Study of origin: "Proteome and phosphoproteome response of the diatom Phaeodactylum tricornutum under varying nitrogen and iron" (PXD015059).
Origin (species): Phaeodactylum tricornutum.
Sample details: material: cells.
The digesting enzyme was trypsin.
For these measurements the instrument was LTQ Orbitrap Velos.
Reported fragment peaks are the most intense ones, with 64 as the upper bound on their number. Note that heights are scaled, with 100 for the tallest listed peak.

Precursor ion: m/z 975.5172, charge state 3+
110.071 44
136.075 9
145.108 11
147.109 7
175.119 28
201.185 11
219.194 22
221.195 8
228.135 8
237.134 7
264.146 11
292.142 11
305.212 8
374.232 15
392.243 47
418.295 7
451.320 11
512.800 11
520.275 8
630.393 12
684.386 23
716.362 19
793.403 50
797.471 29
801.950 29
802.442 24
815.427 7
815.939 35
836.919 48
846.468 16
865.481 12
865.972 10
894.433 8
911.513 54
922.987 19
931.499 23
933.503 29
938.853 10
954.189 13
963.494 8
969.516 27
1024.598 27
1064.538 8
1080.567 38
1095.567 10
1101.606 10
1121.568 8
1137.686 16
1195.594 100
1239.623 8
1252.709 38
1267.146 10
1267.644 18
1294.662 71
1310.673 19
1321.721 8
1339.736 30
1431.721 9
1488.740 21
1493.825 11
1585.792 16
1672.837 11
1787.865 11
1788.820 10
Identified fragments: no ion series assigned
Proposed peptides: unassigned
Neutral mass: 2923.530 Da